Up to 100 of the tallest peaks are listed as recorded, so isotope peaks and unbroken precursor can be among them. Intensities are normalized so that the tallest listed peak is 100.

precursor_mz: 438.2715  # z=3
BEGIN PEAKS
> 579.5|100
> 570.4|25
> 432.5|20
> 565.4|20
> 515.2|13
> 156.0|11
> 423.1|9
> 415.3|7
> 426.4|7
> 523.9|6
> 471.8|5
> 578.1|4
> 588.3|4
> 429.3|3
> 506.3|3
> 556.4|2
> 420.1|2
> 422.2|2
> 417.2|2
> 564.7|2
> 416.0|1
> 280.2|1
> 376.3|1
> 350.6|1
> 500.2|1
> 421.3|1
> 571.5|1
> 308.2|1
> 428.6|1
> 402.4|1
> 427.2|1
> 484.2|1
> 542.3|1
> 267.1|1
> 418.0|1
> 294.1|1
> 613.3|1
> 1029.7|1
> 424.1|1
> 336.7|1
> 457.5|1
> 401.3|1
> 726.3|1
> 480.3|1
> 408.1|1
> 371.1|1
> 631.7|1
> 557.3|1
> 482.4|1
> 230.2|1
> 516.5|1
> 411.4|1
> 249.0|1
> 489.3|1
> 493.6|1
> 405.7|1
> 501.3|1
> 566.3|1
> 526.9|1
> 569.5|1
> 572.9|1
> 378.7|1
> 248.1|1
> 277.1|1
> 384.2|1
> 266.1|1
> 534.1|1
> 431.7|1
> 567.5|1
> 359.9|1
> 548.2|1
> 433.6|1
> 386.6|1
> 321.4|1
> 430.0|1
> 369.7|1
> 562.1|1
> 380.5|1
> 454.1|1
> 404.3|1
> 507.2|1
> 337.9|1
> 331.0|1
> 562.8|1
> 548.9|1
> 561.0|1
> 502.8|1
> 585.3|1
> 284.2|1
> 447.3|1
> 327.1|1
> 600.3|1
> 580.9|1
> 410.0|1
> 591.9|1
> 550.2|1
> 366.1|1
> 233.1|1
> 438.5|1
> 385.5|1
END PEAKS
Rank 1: (tmt)-K(tmt)IEISQH
Assignment confidence: 98%
PTMs: a TMT 6/10/11-plex tag on the N-terminus and a TMT 6/10/11-plex tag on K1
Formula: C53[13C]8H103N13[15N]2O16
Calculated monoisotopic mass: 1311.7916 Da
Precursor mass error: +0.8 ppm
Matched intensity: 64%
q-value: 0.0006
Organism: Homo sapiens
Measured neutral mass: 1311.793 Da
Termini: one end was not made by the enzyme
Order taken from the database: K1-E3
Assignments:
y1+	156.0
b3++	415.3
b4++	471.8
b5++	515.2
b6++	579.5
b5-H2O++	506.3
b6-H2O++	570.4
parent-H2O+++	432.5

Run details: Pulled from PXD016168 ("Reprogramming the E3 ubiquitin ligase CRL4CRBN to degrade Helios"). Organism: Homo sapiens. Sample conditions: run type: fraction series; strain: Jurkat; material: cells; health: T-cell acute lymphoblastic leukemia cell line; time: 4 hours; tmt channels: vehicle (DMSO) x3, ALV1 1 µM, ALV2 1 µM; fraction: 7. Digested with trypsin. Acquisition: CID on Orbitrap Fusion Lumos. Low-resolution MS/MS; allow 0.5 m/z on fragment masses.